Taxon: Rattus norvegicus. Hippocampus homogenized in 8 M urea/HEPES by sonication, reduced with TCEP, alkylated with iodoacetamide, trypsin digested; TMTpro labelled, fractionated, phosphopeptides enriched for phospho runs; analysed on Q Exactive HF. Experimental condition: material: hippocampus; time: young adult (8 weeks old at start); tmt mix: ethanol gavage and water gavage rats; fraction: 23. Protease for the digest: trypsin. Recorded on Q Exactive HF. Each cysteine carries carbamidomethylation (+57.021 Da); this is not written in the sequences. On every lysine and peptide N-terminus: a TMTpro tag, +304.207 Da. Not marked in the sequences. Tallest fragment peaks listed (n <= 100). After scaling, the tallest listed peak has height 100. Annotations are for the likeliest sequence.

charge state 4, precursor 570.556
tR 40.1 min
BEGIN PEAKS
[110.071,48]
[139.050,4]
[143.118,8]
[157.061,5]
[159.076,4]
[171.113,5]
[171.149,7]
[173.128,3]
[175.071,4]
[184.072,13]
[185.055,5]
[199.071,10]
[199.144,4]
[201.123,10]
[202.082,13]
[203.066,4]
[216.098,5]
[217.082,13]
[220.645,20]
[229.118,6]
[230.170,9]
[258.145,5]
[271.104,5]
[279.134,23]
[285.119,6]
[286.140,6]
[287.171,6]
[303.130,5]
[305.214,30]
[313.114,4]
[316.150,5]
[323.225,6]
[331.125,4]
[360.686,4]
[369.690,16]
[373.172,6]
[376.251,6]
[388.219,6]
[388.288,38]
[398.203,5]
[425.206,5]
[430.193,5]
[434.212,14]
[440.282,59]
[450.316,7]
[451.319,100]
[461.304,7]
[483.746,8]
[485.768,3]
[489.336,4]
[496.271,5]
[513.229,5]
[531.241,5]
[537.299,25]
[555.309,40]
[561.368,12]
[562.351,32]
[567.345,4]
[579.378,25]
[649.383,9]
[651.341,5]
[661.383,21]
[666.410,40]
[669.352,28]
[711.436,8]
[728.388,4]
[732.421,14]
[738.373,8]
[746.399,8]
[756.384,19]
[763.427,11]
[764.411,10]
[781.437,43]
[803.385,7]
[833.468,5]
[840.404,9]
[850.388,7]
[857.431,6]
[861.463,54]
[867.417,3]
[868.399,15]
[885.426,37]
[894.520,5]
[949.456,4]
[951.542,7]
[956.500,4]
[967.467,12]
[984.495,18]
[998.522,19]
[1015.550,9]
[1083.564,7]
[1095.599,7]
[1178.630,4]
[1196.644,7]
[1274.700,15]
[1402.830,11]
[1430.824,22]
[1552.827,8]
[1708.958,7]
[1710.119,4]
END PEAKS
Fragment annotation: internal GL-CO (143.118) | internal TG (159.076) | internal GL (171.113) | internal VV-CO (171.149) | internal VT-CO (173.128) | internal DS-CO (175.071) | internal SN-H2O (184.072) | internal DS-H2O (185.055) | internal SE-H2O (199.071) | internal VV (199.144) | internal VT (201.123) | internal SN (202.082) | internal DS (203.066) | internal SQ (216.098) | internal SE (217.082) | internal EV (229.118) | internal VTG (258.145) | internal GLD (286.140) | internal TGSG (303.130) | intact tag (305.214) | internal NSE-H2O (313.114) | internal SEV (316.150) | internal NSE (331.125) | internal SGLD (373.172) | internal NSEV (430.193) | a1 (440.282) | y1 (451.319) | b2-H2O (537.299) | b2 (555.309) | y2-H2O (561.368) | y2-NH3 (562.351) | y2 (579.378) | y3-NH3 (649.383) | b3-H2O (651.341) | y3 (666.410) | b3 (669.352) | a4 (728.388) | b4-H2O (738.373) | b4 (756.384) | y4-H2O (763.427) | y4-NH3 (764.411) | y4 (781.437) | a5 (857.431) | b5-H2O (867.417) | b5-NH3 (868.399) | b5 (885.426) | y5 (894.520) | y6 (951.542) | a6 (956.500) | b6-NH3 (967.467) | b6 (984.495) | b7 (1083.564) | y8 (1095.599) | y9-H2O (1178.630) | y9 (1196.644)
Assignment: YSNSEVVTGSGLDSQK (99%)
Modified residues: only the fixed ones | Molecular formula: C85[13C]14H161N21[15N]4O35 | Calculated monoisotopic mass: 2278.1938 Da | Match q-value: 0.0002 | Taxon: Rattus norvegicus